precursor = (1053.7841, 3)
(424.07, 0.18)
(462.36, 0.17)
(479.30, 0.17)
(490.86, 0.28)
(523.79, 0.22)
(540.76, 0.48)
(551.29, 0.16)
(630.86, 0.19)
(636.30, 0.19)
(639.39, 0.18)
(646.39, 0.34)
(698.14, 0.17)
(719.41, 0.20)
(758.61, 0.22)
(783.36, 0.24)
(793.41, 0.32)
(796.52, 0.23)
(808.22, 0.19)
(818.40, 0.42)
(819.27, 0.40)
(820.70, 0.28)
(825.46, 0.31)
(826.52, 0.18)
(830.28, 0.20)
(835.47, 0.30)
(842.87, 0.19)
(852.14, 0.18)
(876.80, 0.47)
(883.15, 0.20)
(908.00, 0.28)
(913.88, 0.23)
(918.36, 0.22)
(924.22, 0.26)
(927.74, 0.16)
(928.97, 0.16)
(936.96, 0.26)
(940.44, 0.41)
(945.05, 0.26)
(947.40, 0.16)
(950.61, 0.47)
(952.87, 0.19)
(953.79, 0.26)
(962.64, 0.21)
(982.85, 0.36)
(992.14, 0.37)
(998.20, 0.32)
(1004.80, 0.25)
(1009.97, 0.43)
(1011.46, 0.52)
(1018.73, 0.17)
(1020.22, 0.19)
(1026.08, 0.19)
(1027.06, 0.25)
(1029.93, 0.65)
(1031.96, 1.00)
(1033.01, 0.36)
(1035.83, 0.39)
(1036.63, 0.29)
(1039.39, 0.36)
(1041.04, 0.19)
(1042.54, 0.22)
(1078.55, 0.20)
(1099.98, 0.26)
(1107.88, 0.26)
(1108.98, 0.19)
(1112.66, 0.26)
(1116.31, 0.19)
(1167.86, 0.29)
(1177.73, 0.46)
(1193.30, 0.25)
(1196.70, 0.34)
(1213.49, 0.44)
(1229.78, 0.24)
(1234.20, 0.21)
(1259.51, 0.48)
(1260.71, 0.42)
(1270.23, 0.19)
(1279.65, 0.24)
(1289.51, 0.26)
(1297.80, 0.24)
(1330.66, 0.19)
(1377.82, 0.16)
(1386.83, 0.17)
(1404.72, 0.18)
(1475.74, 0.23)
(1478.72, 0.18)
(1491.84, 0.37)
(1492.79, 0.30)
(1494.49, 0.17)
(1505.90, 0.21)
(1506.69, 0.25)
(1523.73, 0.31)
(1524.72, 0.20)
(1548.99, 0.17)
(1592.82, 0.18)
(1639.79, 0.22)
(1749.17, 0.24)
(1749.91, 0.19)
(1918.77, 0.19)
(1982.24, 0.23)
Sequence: VDHTDAENPVVTDEITYM(ox)TADEEDNYR at M+1
Conf.: 90%
Other contenders: none in contention
Molecular formula: C131H196N34O55S
Theoretical neutral mass: 3157.3306 Da
Intensity explained: 18%
Bond coverage: 9 of 26
Protein match: DNA-directed RNA polymerase subunit beta (rpoB, A0A1M5ZRY5)
Position in protein: 577-603
Stretches of unproven order: V1-A6, E7-V10, T12-I15, T16-Y17, E22-R27
Assignments: 639.39: b6, 818.40: b15^2, 825.46: y6, 826.52: y6+i, 940.44: y7, 950.61: b17^2, 1011.46: y8, 1041.04: y17^2, 1078.55: b10, 1112.66: y9, 1167.86: b21^2, 1177.73: b11, 1259.51: y10, 1523.73: y12, 1524.72: y12+i

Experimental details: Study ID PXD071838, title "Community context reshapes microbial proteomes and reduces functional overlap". The protein sample was treated with trypsin for digestion. Fragmentation: CID. Fragment tolerance: 0.5 m/z.